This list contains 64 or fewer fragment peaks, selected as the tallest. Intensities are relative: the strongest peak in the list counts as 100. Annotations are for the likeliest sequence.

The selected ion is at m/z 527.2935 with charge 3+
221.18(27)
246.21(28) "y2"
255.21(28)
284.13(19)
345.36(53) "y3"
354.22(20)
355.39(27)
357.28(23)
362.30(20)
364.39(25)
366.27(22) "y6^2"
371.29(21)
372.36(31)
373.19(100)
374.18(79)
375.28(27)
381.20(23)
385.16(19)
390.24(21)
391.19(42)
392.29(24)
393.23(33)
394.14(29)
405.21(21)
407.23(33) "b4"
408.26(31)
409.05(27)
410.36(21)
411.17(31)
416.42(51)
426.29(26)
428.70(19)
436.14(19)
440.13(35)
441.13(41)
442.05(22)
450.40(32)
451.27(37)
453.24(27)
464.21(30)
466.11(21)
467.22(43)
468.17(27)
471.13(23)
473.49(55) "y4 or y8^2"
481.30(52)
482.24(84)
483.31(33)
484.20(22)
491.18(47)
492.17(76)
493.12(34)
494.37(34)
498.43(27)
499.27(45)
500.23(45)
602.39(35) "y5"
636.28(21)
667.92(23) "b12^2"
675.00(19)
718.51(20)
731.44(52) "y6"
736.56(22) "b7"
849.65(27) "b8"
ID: LPPVVETLEEQVAR, 90%
Error: -1.9 ppm
Cleavages seen: 6 of 13
Protein: Malic enzyme (TCDM_00813, V5DSI1)
Position in protein: 42-55
Protein's organism: Trypanosoma cruzi
Observed mass: 1578.859 Da

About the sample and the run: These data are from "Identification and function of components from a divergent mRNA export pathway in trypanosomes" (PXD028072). Biological source: Trypanosoma cruzi Dm28c. Experimental condition: strain: Dm28c; genotype: wild type. The enzyme used for digestion was trypsin. The mass spectrometer was LTQ Orbitrap XL ETD. Expect fragment mass errors of up to 0.5 m/z.